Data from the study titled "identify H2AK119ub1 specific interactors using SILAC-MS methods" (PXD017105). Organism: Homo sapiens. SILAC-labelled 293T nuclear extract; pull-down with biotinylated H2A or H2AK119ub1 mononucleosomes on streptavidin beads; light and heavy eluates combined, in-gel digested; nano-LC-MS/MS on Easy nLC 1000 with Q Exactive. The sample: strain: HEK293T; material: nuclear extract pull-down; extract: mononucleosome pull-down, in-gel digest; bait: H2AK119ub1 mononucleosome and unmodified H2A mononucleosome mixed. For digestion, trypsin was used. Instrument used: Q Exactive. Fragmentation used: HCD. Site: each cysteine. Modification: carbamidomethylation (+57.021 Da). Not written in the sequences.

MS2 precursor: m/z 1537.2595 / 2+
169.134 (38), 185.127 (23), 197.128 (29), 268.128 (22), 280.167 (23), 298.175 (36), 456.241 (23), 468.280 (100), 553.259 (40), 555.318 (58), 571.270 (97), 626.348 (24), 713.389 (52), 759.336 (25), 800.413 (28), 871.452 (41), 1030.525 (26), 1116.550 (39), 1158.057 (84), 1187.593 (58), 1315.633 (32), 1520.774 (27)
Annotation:
m/z 169.134: int PV-CO
m/z 185.127: y1
m/z 197.128: int PV
m/z 268.128: b3-H2O
m/z 280.167: int PVT-H2O
m/z 298.175: int PVT
m/z 468.280: y4
m/z 555.318: y5
m/z 571.270: int PVTASD
m/z 626.348: y6
m/z 713.389: y7
m/z 800.413: y8
m/z 871.452: y9
m/z 1116.550: y12
m/z 1187.593: y13
m/z 1315.633: y14
Match: TSPVTASDPAGPSYAAATLQASSAASSASPVSR[+10.0083] - fairly confident, 90%
Molecular formula: C122[13C]6H207N33[15N]4O50
Error: +5.5 ppm
Bonds covered: 10 of 32
Source protein: DNA repair protein XRCC1 (XRCC1, P18887)
Neutral mass: 3072.504 Da
Order taken from the database: T1-L19, S22-A24, P30-S32